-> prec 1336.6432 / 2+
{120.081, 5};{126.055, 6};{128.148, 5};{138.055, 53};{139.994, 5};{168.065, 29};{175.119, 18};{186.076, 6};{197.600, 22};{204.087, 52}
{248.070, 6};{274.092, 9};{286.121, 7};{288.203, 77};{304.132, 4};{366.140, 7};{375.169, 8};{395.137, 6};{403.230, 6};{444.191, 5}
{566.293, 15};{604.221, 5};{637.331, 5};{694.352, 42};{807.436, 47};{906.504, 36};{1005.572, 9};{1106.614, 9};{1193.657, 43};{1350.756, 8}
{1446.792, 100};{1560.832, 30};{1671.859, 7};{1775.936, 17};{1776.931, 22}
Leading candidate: MTAASC[Carbamidomethyl]FQSQNPGVSTVVLGAYDLR 99%
Peptide ends: one end was not made by the enzyme
Order taken from the database: M1-A3, S5-Q8, S9-Q10, P12-V14
Annotation: 175.119 = y1, 288.203 = y2, 403.230 = y3, 566.293 = y4, 637.331 = y5, 694.352 = y6, 807.436 = y7, 906.504 = y8, 1005.572 = y9, 1106.614 = y10, 1193.657 = y11, 1446.792 = y14, 1560.832 = y15, 1775.936 = y17, 304.132 = b3, 375.169 = b4, 1671.859 = y16-17, 286.121 = b3-18, 444.191 = b5-18, 604.221 = b6-18, 248.070 = internal-SC[Carbamidomethyl], 395.137 = internal-SC[Carbamidomethyl]F, 120.081 = immonium F, 1776.931 = y17 isotope

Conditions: The material is from Homo sapiens. The peptides come from proteins digested with trypsin. The data come from Q Exactive HF.